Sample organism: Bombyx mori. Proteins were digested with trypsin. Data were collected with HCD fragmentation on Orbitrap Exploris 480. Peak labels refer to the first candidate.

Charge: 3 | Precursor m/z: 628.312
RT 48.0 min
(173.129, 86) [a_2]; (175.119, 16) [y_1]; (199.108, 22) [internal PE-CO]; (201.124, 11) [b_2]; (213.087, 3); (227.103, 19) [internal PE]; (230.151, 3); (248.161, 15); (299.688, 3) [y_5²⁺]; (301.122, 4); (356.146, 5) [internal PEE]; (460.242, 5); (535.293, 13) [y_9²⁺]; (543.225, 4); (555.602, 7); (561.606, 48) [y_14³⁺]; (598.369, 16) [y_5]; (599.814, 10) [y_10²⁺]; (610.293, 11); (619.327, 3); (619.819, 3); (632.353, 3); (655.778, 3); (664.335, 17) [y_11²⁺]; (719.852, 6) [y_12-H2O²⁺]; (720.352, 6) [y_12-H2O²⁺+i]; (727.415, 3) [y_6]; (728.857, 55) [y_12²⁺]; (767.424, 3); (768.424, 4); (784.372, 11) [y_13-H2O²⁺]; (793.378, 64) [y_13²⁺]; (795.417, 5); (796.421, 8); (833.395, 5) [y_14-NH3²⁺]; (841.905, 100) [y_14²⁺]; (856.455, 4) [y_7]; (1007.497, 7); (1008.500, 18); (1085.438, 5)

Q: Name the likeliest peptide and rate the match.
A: SLPEEEEGREEPQVVR
Match probability: 99%